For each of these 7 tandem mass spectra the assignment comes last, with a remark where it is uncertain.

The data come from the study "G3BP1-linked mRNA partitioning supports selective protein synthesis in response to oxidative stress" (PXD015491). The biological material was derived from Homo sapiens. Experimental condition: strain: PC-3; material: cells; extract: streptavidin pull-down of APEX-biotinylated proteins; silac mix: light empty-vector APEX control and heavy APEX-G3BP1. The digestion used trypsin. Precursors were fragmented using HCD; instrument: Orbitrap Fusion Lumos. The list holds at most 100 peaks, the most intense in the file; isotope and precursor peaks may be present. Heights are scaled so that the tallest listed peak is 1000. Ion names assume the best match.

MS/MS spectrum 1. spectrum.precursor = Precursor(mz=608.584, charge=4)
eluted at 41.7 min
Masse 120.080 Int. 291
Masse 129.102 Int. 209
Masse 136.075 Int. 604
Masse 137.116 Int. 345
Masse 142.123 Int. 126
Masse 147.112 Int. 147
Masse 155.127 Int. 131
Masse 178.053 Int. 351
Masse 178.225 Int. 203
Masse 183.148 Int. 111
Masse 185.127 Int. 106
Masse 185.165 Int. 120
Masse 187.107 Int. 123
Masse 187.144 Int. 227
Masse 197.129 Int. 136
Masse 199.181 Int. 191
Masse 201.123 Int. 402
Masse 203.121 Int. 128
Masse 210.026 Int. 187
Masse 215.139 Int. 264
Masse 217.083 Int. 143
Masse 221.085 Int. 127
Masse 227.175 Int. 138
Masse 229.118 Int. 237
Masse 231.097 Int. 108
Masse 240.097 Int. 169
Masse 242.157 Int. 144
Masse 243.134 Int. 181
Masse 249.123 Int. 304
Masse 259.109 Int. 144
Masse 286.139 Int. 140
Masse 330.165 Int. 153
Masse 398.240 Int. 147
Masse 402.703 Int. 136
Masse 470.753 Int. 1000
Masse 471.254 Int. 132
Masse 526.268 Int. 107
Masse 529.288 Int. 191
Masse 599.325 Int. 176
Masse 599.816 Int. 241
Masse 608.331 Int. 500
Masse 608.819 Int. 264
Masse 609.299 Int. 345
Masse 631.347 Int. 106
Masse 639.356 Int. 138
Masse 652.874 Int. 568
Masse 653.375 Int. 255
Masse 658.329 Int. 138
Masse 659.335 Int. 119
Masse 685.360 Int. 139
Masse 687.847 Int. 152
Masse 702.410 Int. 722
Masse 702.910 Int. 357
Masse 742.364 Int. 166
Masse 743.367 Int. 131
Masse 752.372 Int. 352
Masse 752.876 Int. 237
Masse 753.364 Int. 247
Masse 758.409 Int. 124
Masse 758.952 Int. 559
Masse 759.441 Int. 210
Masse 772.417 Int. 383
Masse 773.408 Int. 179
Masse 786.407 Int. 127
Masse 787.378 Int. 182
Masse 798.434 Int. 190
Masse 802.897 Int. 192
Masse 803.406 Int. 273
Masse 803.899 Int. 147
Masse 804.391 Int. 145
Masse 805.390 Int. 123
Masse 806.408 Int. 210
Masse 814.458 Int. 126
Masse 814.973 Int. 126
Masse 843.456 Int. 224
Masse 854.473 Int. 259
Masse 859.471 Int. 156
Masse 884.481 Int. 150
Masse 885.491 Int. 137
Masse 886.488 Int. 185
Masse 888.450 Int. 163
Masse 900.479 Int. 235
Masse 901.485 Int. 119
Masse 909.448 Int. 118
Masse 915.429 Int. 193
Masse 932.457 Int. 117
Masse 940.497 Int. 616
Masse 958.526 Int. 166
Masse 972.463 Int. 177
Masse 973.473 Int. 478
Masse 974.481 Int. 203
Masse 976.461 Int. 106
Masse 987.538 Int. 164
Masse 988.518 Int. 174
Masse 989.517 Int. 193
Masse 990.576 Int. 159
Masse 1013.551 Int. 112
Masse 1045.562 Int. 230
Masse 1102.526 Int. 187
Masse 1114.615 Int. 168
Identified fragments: y1 +K(+8) at 155.127, y7 at 854.473, y8 +K(+8) at 990.576, y11++ +SNL at 652.874, y12++ +V at 702.410, y13++ +L at 758.952, b5 at 658.329, b6 +E at 787.378, b7 +Q at 915.429, y1-H2O at 137.116, y14-NH3++ at 814.458, imm(Y) at 136.075, y11++ 13C at 653.375, b5 13C at 659.335, y12++ 13C at 702.910
Candidate peptides:
1. YK(+8)QETEQLVSNLK(+8)EENTLLK(+8), fairly high
Organism: Homo sapiens | Measured neutral mass: 2430.307 Da | Order not shown by the fragments: Y1-T5, S10-L12, E14-L19

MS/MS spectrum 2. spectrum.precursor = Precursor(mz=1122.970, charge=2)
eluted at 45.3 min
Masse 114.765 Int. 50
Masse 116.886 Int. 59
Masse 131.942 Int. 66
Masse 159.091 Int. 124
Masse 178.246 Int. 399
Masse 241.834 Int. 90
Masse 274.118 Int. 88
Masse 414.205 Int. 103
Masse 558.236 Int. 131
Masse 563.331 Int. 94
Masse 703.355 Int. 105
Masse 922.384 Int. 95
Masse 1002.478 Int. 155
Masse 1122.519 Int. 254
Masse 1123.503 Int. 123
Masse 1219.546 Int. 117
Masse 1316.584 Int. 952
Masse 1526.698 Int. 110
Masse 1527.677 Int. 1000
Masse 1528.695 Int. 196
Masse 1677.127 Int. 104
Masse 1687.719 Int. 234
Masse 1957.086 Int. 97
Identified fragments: y5 at 703.355, y8 +GNQ at 1002.478, y10 +GC(cam) at 1219.546, y11 +P at 1316.584, y13 +PN at 1527.677, y14 +C(cam) at 1687.719, b5 at 558.236, imm(W) at 159.091
Candidate peptides:
1. AGDWQC(cam)PNPGC(cam)GNQNFAWR(+10), fairly high
Organism: Homo sapiens | Measured neutral mass: 2243.925 Da | Order not shown by the fragments: A1-Q5, P7-N8, G10-C11, G12-Q14, N15-R19

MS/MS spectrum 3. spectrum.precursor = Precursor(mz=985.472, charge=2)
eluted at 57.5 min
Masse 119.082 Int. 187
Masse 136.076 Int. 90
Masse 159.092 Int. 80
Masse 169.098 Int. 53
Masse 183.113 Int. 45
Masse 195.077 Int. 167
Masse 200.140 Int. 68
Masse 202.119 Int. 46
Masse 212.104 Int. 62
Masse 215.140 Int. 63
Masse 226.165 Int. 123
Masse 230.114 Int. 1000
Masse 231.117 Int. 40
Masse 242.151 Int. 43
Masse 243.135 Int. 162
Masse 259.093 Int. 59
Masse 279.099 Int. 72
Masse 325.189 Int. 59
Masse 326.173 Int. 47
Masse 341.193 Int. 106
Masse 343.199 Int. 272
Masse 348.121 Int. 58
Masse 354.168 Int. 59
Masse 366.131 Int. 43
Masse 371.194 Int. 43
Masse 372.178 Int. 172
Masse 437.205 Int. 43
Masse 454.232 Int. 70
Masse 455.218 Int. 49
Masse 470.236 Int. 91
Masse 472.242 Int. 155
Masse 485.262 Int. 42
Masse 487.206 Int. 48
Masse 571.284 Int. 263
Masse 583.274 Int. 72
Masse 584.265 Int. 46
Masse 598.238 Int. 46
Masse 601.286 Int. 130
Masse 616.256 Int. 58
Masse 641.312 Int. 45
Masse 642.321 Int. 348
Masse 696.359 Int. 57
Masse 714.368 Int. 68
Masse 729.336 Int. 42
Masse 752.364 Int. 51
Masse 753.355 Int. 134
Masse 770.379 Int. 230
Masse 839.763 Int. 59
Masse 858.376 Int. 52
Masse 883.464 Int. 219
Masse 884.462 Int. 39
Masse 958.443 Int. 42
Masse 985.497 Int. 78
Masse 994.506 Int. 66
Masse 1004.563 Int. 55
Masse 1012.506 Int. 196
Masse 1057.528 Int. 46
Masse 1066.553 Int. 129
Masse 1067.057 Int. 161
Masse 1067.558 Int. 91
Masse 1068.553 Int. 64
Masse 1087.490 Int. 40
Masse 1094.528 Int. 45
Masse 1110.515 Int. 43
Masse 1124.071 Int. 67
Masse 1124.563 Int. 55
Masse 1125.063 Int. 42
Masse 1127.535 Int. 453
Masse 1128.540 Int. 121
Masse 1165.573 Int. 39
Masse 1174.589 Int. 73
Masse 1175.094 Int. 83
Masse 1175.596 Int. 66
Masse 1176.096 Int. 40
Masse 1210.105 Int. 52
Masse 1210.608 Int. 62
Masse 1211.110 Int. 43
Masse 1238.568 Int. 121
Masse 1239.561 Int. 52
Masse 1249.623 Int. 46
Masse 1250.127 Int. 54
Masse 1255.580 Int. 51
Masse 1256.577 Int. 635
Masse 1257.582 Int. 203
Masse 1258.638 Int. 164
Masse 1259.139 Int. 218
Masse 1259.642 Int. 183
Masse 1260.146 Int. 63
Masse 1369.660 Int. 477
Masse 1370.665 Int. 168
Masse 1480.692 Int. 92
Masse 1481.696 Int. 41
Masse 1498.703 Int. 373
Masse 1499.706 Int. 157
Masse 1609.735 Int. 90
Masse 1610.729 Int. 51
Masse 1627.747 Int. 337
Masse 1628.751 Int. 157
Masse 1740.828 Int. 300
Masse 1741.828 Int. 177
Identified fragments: y2 +AK(+8) at 226.165, y3 +D at 341.193, y4 +E at 470.236, y5 +T at 571.284, y6 +A at 642.321, y7 +Q at 770.379, y8 +L at 883.464, y9 +E at 1012.506, y10 +D at 1127.535, y11 +E at 1256.577, y12 +L at 1369.660, y13 +E at 1498.703, y14 +E at 1627.747, y15 +L at 1740.828, b2 +TQ at 230.114, b3 +L at 343.199, b4 +E at 472.242, b5 +E at 601.286, b6 +L at 714.368, b8 +ED at 958.443, b9 +E at 1087.490, y7-H2O at 752.364, y7-NH3 at 753.355, y10-NH3 at 1110.515, y11-H2O at 1238.568, y13-H2O at 1480.692, y14-H2O at 1609.735, b2-H2O at 212.104, b3-H2O at 325.189, b3-NH3 at 326.173, b4-H2O at 454.232, b4-NH3 at 455.218, b5-H2O at 583.274, b6-H2O at 696.359, a2 at 202.119, internal LE-CO at 215.140, internal QL at 242.151, internal LE at 243.135, internal EE at 259.093, internal LEE-H2O at 354.168, internal QLE at 371.194, internal LEE at 372.178, internal LEEL at 485.262, internal ELED at 487.206, b2 13C at 231.117, y8 13C at 884.462, y10 13C at 1128.540, y11-H2O 13C at 1239.561, y11 13C at 1257.582, y12 13C at 1370.665, y13-H2O 13C at 1481.696, y13 13C at 1499.706, y14-H2O 13C at 1610.729, y14 13C at 1628.751, y15 13C at 1741.828
Candidate peptides:
1. TQLEELEDELQATEDAK(+8), high
Measured neutral mass: 1968.929 Da | Order not shown by the fragments: T1-Q2, A16-K17

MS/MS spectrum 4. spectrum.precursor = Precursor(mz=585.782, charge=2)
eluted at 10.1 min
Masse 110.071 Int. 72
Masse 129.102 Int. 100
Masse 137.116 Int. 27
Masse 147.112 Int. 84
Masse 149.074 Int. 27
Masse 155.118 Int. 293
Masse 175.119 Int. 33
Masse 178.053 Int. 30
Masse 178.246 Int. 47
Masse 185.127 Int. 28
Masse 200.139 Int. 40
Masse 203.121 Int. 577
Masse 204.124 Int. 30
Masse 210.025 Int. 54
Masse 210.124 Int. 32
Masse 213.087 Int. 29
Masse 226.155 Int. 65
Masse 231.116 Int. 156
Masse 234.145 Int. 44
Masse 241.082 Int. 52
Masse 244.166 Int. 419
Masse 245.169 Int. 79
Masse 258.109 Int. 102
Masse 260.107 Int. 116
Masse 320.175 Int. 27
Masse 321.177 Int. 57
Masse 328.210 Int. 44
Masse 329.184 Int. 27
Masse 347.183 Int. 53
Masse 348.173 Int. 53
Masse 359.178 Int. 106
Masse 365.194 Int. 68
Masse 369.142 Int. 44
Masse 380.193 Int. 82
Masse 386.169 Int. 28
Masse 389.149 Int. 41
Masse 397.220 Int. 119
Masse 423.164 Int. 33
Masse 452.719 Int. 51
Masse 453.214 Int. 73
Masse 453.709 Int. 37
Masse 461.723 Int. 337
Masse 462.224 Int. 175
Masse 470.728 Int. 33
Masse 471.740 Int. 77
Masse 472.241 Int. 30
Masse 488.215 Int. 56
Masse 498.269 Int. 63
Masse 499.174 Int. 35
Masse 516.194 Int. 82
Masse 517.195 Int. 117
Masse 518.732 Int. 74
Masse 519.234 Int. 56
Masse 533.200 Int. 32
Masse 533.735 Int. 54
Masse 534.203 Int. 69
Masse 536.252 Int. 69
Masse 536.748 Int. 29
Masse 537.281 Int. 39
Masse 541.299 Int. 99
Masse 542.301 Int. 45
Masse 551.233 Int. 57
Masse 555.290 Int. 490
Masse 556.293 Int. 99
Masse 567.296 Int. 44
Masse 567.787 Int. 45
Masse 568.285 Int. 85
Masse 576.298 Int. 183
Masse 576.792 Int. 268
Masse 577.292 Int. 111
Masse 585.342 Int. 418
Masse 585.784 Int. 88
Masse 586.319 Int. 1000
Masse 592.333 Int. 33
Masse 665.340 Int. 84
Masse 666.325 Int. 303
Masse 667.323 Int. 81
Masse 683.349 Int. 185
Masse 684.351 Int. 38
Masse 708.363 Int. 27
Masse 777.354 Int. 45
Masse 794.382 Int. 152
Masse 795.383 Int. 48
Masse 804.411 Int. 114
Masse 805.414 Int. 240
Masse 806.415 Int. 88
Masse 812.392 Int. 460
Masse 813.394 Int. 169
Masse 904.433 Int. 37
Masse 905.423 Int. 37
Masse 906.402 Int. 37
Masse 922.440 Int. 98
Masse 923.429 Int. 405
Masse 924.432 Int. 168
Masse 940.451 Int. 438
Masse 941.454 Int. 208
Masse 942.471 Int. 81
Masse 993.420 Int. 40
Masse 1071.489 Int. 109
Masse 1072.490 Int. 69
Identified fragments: y1 +K at 147.112, y2 +P at 244.166, y3 +H(ox) at 397.220, y4 +T at 498.269, y5 +G at 555.290, y6 +Q at 683.349, y7 +E at 812.392, y8 +Q at 940.451, y8++ at 470.728, y9 +M at 1071.489, y9++ at 536.252, b2 +VM at 231.116, b3 +Q at 359.178, b4 +E at 488.215, y1-H2O at 129.102, y2-H2O at 226.155, y3-NH3 at 380.193, y5-H2O at 537.281, y6-H2O at 665.340, y6-NH3 at 666.325, y7-H2O at 794.382, y8-H2O at 922.440, y8-NH3 at 923.429, y8-H2O++ at 461.723, a2 at 203.121, precursor++ at 585.784, internal QE at 258.109, internal MQ at 260.107, internal QEQ at 386.169, internal MQE at 389.149, imm(H) at 110.071, a2 13C at 204.124, y2 13C at 245.169, y8-H2O++ 13C at 462.224, y5 13C at 556.293, y6-NH3 13C at 667.323, y6 13C at 684.351, y7-H2O 13C at 795.383, y7 13C at 813.394, y8-NH3 13C at 924.432, y8 13C at 941.454, y9 13C at 1072.490
Candidate peptides:
1. VMQEQGTH(ox)PK, medium
Measured neutral mass: 1169.549 Da

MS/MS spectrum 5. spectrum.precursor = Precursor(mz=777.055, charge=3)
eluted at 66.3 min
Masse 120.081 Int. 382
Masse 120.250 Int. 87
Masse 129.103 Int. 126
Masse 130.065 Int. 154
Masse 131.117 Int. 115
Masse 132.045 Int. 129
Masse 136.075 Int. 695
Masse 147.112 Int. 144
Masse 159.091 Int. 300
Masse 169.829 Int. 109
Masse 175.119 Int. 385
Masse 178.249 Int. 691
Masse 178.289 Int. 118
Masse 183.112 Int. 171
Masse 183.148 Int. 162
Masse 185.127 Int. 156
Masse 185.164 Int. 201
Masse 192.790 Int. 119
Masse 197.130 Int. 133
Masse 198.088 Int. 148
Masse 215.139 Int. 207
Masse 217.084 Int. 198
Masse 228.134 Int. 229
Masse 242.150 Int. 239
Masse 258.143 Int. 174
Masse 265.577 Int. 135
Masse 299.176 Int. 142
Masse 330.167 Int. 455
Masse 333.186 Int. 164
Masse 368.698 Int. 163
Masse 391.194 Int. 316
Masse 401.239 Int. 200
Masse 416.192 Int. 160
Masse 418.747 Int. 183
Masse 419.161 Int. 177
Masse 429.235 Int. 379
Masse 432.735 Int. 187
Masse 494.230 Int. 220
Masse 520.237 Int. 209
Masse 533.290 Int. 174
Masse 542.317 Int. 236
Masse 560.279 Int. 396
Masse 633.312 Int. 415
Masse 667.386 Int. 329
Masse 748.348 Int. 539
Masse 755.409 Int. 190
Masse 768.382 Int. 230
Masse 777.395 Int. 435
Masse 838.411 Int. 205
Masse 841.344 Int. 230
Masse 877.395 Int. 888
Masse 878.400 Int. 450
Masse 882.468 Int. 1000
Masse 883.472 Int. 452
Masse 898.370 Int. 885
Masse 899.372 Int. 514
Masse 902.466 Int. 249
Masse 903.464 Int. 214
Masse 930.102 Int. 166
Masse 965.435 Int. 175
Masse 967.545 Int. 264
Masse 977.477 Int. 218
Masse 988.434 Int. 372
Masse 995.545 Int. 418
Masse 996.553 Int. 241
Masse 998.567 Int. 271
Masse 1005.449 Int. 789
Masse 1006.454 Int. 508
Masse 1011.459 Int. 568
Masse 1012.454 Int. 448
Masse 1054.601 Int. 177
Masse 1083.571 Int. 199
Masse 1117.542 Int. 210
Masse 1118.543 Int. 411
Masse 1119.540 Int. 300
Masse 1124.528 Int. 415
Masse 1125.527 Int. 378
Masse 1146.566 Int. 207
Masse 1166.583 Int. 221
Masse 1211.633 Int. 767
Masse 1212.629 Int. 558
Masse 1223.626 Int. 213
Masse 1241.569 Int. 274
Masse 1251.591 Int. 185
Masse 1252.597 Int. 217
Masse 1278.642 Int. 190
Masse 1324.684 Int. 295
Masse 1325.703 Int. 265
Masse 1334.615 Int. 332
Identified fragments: y1 +R at 175.119, y3 +SE at 391.194, y4 +E at 520.237, y5 +L at 633.312, y6 +D at 748.348, y7 +E at 877.395, y8 +Q at 1005.449, y9 +L at 1118.543, y11 +SE at 1334.615, b5 at 667.386, b7 +SQ at 882.468, b8 +I at 995.545, b10 +SE at 1211.633, y8-NH3 at 988.434, y8-H2O++ at 494.230, b6-H2O++ at 368.698, b7-H2O++ at 432.735, b9-NH3++ at 533.290, internal LES at 330.167, y7 13C at 878.400, b7 13C at 883.472, b8 13C at 996.553, y8 13C at 1006.454, y9 13C at 1119.540, b10 13C at 1212.629
Candidate peptides:
1. (+26)-IRELESQISELQEDLESER, low
Measured neutral mass: 2328.143 Da

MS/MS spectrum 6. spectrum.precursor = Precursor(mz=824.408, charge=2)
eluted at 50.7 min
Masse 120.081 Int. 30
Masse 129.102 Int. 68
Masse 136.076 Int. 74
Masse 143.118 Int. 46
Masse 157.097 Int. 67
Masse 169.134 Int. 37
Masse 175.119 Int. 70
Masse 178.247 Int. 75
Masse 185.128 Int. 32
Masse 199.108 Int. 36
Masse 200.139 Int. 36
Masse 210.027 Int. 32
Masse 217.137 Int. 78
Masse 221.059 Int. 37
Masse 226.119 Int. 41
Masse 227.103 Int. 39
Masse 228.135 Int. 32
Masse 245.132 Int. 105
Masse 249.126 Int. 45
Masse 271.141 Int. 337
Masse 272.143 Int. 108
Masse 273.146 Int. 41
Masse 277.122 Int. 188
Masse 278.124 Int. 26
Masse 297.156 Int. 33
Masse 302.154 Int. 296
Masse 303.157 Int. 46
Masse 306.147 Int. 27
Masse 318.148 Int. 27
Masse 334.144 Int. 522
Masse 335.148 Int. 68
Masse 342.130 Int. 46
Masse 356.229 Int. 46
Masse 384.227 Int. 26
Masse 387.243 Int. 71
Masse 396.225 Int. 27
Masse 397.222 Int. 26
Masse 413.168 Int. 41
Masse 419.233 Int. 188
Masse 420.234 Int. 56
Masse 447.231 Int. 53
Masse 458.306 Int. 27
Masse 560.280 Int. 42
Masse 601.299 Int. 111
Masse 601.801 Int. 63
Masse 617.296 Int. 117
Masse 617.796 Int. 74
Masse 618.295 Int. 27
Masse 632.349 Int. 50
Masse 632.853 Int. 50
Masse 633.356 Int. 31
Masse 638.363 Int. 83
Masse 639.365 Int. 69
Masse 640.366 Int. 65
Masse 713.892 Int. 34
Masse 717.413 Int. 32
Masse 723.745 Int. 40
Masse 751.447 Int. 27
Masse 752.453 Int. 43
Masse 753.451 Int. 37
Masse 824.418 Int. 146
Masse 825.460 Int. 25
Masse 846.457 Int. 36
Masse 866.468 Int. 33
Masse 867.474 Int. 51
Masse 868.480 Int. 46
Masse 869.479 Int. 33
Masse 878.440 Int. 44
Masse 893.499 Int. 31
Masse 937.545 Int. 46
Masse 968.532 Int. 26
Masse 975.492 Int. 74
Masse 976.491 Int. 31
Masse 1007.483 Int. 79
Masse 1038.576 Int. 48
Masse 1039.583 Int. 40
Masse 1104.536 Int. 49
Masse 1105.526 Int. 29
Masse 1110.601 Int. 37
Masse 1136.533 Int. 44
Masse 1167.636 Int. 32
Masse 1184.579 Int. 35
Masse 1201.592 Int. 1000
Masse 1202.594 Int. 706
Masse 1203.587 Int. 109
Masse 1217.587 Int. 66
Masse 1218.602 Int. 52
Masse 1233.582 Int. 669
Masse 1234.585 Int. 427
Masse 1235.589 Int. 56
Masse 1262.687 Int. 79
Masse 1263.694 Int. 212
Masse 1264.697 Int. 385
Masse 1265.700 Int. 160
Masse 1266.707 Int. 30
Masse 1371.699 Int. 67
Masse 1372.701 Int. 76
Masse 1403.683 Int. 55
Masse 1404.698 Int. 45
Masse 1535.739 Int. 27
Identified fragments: y1 +R at 175.119, y4 +GLL at 458.306, y6 +QM at 717.413, y7 +E at 846.457, y8 +E at 975.492, y9 +E at 1104.536, y10 +P at 1201.592, y10++ at 601.299, y12 +GI at 1371.699, b2 +IM(diox) at 277.122, b3 +G at 334.144, b4 +I at 447.231, y10-NH3 at 1184.579, a2 at 249.126, a3 at 306.147, a4 at 419.233, internal MGL at 302.154, b2 13C at 278.124, internal MGL 13C at 303.157, b3 13C at 335.148, a4 13C at 420.234, y10++ 13C at 601.801, y8 13C at 976.491, y10 13C at 1202.594, y10 13C2 at 1203.587, y12 13C at 1372.701
Candidate peptides:
1. IM(diox)GIPEEEQMGLLR, fairly high
Organism: Homo sapiens | Measured neutral mass: 1646.801 Da | Order not shown by the fragments: I1-M2, Q9-M10, G11-L13

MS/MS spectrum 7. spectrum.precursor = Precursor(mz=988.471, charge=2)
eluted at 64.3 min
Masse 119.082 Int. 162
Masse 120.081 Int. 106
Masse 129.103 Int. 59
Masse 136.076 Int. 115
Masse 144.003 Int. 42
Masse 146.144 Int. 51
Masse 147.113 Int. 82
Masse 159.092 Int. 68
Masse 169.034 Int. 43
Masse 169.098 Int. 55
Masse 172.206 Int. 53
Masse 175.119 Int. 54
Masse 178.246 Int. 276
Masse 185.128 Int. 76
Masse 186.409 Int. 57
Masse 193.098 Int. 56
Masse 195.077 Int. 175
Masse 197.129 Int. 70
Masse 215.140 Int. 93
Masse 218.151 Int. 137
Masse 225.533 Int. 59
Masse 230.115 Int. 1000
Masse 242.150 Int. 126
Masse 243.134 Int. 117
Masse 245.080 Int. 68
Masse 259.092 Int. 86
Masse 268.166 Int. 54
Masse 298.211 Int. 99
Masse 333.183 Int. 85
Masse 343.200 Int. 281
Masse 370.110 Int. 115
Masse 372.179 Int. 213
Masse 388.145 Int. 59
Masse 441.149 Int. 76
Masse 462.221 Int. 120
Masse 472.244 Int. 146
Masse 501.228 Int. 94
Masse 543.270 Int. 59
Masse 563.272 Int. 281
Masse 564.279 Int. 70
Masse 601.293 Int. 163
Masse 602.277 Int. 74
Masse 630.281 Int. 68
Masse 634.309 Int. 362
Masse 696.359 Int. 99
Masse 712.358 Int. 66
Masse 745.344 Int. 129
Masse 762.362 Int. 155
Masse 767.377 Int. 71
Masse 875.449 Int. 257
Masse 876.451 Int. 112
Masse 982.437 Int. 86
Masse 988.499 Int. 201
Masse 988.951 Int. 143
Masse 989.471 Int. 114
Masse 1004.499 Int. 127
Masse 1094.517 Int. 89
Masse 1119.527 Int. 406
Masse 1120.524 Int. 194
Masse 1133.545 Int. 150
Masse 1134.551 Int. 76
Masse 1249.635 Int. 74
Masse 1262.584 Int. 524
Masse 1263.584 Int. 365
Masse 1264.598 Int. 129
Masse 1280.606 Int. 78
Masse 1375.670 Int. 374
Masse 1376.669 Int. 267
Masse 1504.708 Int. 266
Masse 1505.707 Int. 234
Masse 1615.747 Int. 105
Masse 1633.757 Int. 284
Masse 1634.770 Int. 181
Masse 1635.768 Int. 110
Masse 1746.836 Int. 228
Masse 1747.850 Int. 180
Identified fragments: y1 +K at 147.113, y2 +A at 218.151, y3 +D at 333.183, y4 +E at 462.221, y5 +T at 563.272, y6 +A at 634.309, y7 +Q at 762.362, y8 +L at 875.449, y9 +E at 1004.499, y10 +D at 1119.527, y11 +E(me) at 1262.584, y12 +L at 1375.670, y13 +E at 1504.708, y14 +E at 1633.757, y15 +L at 1746.836, b2 +TQ at 230.115, b3 +L at 343.200, b4 +E at 472.244, b5 +E at 601.293, y1-H2O at 129.103, y7-NH3 at 745.344, y14-H2O at 1615.747, b6-H2O at 696.359, internal LE-CO at 215.140, internal QL at 242.150, internal LE at 243.134, internal DE at 245.080, internal EE at 259.092, internal LEE at 372.179, y5 13C at 564.279, y8 13C at 876.451, y10 13C at 1120.524, y11 13C at 1263.584, y11 13C2 at 1264.598, y12 13C at 1376.669, y13 13C at 1505.707, y14 13C at 1634.770, y14 13C2 at 1635.768, y15 13C at 1747.850
Candidate peptides:
1. TQLEELE(me)DELQATEDAK, low
2. TQLEELED(me)ELQATEDAK, very low
The fragments leave the site open.
Measured neutral mass: 1974.927 Da